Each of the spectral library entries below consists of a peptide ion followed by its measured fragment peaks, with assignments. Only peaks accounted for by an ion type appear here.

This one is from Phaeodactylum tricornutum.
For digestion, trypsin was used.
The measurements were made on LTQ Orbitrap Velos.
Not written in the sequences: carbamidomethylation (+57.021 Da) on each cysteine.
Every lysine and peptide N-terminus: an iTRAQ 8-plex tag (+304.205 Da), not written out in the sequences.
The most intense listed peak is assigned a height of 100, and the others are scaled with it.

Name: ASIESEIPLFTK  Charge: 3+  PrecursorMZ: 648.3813
102.055	14	E immonium
183.149	34	internal-IP-CO
199.071	10	internal-ES-H2O
211.144	30	internal-IP
217.082	7	internal-ES
305.209	13	tag ion
358.212	8	internal-PLF
376.247	14	b1
446.287	5	y5-H2O(2+)
451.315	38	y1
455.288	25	y5(2+)
463.278	12	b2
548.372	4	a3
552.363	36	y2
558.356	3	b3-H2O
576.363	17	b3
681.420	4	y3-H2O
699.431	52	y3
705.405	27	b4
774.426	14	b5-H2O
792.439	14	b5
812.513	14	y4
893.489	11	a6
903.467	13	b6-H2O
909.568	65	y5
921.479	100	b6
1034.562	44	b7
1244.703	4	b9
How sure: high

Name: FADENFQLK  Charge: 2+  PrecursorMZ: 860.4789
101.071	9	Q immonium
305.210	96	tag ion
424.283	35	a1
451.315	91	y1
452.279	100	b1
523.317	29	b2
564.400	38	y2
638.342	77	b3
675.433	13	y3-NH3
692.462	13	y3
767.384	23	b4
839.528	14	y4
881.428	47	b5
953.561	9	y5
1028.494	22	b6
1082.621	14	y6
1128.558	8	a7
1156.554	29	b7
1268.676	15	y8
How sure: high

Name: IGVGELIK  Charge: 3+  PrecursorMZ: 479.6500
102.055	5	E immonium
157.097	1	internal-GV
159.076	1	internal-GE-CO
187.071	11	internal-GE
199.180	5	internal-LI-CO
227.175	2	internal-LI
282.704	16	y2(2+)
286.139	1	internal-VGE
300.156	4	internal-GEL
305.210	4	tag ion
339.245	5	y3(2+)
343.162	3	internal-GVGE
418.293	13	b1
451.316	100	y1
473.643	4	p-H2O(3+)
475.315	14	b2
546.388	3	a3
564.399	63	y2
574.383	23	b3
631.406	17	b4
677.483	13	y3
732.449	2	a5
760.448	82	b5
806.532	1	y4
845.537	2	y5-H2O
863.545	4	y5
873.531	57	b6
How sure: high